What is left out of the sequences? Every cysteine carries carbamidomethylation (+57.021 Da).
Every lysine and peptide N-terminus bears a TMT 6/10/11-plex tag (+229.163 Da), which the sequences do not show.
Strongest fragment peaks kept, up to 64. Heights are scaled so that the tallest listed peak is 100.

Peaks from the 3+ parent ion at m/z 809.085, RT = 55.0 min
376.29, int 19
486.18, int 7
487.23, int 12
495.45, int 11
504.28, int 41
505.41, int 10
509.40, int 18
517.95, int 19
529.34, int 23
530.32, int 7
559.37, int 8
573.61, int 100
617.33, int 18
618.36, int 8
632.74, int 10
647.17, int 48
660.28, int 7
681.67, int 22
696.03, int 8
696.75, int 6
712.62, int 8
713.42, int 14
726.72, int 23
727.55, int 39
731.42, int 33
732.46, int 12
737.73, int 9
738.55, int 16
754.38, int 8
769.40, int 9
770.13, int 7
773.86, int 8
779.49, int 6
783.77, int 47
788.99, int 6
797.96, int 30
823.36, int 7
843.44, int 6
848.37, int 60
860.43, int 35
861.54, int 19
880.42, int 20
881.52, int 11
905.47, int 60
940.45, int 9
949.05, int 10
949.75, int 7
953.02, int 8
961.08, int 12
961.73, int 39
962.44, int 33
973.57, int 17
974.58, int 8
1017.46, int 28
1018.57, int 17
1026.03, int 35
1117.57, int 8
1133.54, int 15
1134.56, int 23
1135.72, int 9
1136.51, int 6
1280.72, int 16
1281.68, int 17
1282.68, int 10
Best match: AIDMYGHQFCIENLQK (0.99)
Chemical formula: C102[13C]8H171N25[15N]2O30S2; Theoretical neutral mass: 2424.2336 Da; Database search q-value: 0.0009; Organism: Homo sapiens; Cleavage: one end was not made by the enzyme
Identified fragments: 376.29 = y1; 504.28 = y2; 617.33 = y3; 731.42 = y4; 860.43 = y5; 973.57 = y6; 1133.54 = y7; 1280.72 = y8; 773.86 = y10^2; 949.05 = y13^2; 529.34 = b3; 660.28 = b4; 823.36 = b5; 880.42 = b6; 1017.46 = b7; 509.40 = b7^2; 573.61 = b8^2; 647.17 = b9^2; 726.72 = b10^2; 783.77 = b11^2; 848.37 = b12^2; 961.73 = b14^2; 713.42 = y4-18; 843.44 = y5-17; 696.03 = y9-18^2; 487.23 = y2-17 or y6^2; 505.41 = y2 13C; 530.32 = b3 13C; 618.36 = y3 13C; 732.46 = y4 13C; 861.54 = y5 13C; 881.52 = b6 13C; 974.58 = y6 13C; 1018.57 = b7 13C

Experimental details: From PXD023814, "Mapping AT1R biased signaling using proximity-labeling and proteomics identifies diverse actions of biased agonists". Sample from Homo sapiens. Sample conditions: material: cells (streptavidin-enriched proximity-labeled proteins); genotype: doxycycline-inducible AT1R-APEX overexpression; extract: biotin-streptavidin enrichment; method: TMT multiplexed labeling, Orbitrap. The proteins had been digested by trypsin. Fragmentation type: CID. Fragments were measured at unit resolution, so match them within 0.5 m/z.